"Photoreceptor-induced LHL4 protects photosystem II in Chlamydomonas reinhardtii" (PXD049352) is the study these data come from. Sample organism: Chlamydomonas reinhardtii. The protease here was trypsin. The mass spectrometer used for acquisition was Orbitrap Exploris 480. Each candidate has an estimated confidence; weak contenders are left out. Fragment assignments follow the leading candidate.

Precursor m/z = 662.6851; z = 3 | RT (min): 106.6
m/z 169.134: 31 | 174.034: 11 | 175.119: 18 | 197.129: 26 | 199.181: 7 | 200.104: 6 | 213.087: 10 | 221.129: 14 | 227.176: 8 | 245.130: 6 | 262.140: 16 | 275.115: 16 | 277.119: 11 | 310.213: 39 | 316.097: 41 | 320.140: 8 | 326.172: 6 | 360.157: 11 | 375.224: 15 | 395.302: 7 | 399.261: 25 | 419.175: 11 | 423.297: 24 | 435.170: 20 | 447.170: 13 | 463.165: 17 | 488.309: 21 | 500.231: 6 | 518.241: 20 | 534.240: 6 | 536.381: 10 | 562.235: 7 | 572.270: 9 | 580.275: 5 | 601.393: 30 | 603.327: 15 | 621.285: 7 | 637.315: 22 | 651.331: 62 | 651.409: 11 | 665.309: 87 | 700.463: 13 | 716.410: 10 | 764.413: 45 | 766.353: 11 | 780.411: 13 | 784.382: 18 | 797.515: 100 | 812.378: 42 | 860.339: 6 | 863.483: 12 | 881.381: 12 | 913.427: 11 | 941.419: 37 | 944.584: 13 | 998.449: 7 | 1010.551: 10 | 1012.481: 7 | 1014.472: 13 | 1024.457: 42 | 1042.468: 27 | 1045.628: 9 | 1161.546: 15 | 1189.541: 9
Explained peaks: 262.140 y2 +DK, 375.224 y3 +L, 488.309 y4 +L, 601.393 y5 +L, 700.463 y6 +V, 797.515 y7 +P, 399.261 y7^2, 944.584 y8 +F, 1045.628 y9 +T, 320.140 b2 +RM[Dioxidation], 518.241 b4 +PT, 665.309 b5 +F, 812.378 b6 +F, 941.419 b7 +E, 1042.468 b8 +T, 1189.541 b9 +F, 500.231 b4-H2O, 1024.457 b8-H2O, 637.315 a5, 784.382 a6, 913.427 a7, 1014.472 a8, 1161.546 a9, 169.134 int PV-CO, 197.129 int PV, 199.181 int LL-CO, 227.176 int LL, 245.130 int FP, 277.119 int FE, 310.213 int PVL, 423.297 int PVLL, 536.381 int PVLLL, 651.409 int PVLLLD
Rank 1: RM[Dioxidation]PTFFETFPVLLLDK, very likely, 85%
Modifications: dioxidation on M2; Elemental formula: C94H144N20O25S; Calculated mass: 1985.0332 Da; Intensity explained: 63%; Cleavages seen: 12 of 15; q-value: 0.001; Neutral mass: 1985.033 Da; Order not shown by the fragments: R1-M2, P3-T4, D15-K16